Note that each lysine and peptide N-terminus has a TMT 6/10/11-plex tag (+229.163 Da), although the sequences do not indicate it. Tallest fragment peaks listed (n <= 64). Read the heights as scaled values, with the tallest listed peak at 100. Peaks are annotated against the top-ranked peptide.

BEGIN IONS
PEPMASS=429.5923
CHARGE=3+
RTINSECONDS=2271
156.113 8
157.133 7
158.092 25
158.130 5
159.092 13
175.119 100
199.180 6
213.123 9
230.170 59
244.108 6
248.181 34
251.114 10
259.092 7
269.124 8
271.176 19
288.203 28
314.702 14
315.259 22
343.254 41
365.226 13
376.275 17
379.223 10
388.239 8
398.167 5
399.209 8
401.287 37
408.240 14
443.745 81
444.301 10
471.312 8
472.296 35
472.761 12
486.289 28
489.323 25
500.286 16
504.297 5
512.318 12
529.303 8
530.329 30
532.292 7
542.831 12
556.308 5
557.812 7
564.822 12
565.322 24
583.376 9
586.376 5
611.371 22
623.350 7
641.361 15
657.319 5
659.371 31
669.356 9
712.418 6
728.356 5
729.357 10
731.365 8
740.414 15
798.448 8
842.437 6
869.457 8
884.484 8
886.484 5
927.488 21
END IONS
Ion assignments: y1 +R = 175.12, y2 +L = 288.20, y3 +L = 401.29, y4 +E = 530.33, y5 +E = 659.37, y6++ +R = 408.24, y7++ +E = 472.76, b1 +I = 343.25, b2 +E = 472.30, b3++ +R = 314.70, b4++ +E = 379.22, b5 +E = 886.48, b5++ = 443.75, b6++ +L = 500.29, y1-NH3 = 158.09, y2-NH3 = 271.18, y4-H2O = 512.32, y5-H2O = 641.36, y6-NH3 = 798.45, y7-NH3 = 927.49, b3-NH3 = 611.37, b4-NH3 = 740.41, b5-NH3 = 869.46, a1 = 315.26, a2 = 444.30, int. EE = 259.09, tag ion = 230.17
Possible identities:
  IEREELLR 0.99
Chemical formula: C53[13C]4H100N15[15N]O17
Calculated monoisotopic mass: 1285.7557 Da
Mass error: -0.5 ppm
Explained intensity: 65%
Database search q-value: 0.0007
Protein match: Golgi SNAP receptor complex member 1 (Gos28, Q9VE50)
Measured neutral mass: 1285.755 Da
Order not shown by the fragments: none

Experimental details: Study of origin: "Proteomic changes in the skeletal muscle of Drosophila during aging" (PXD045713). Source organism: Drosophila melanogaster. Sample conditions: run type: fraction series; strain: w1118; material: thorax (skeletal muscle), male; mixed conditions: age 1 week and 8 weeks; fraction: 7. Digestion of the proteins employed trypsin. Spectra were recorded on Orbitrap Fusion using HCD fragmentation.